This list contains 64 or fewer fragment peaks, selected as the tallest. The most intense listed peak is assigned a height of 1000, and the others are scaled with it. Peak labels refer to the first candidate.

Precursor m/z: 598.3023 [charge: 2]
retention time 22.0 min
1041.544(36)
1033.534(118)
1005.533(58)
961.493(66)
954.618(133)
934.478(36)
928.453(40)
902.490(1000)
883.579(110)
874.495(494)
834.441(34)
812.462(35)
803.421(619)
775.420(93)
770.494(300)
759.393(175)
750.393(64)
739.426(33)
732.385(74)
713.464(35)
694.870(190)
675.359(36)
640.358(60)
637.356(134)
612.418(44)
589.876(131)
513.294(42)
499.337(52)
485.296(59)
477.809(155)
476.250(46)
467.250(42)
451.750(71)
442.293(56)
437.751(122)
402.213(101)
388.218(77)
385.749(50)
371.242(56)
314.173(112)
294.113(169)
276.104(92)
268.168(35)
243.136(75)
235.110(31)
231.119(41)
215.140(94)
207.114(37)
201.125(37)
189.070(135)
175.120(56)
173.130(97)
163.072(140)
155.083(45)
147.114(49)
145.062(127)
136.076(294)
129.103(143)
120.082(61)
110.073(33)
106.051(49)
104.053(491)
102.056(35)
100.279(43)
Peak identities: 104.05 Imm-M, 106.05 y1, 136.08 Imm-Y, 145.06 y2-H2O, 163.07 y2, 189.07 internal-MG, 207.11 a2, 231.12 internal-VM, 235.11 b2, 276.10 y3-H2O, 294.11 y3, 402.21 b9²⁺, 451.75 b10²⁺, 675.36 b7, 732.39 b8, 803.42 b9, 874.50 a10, 902.49 b10, 961.49 y11, 1005.53 a11, 1033.53 b11
Putative IDs: {"YAGRGGLGAVMGS": "99%"}
Modified residues: none
Calculated mass: 1194.5815 Da
Explained intensity: 56%
Bonds covered: 7 of 12
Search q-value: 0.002
Neutral mass: 1194.590 Da
Order taken from the database: Y1-A2, G3-L7

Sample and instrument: Origin (species): Desulfofundulus sp. TPOSR. The sample: strain: TPOSR (DSM 110707); genome: GCF_011393055.1; material: cells; treatment: methanol (20 mM) as electron donor; time: mid-exponential phase. The proteins underwent trypsin digestion. Fragmentation was carried out by HCD, with Orbitrap Exploris 480 as the instrument.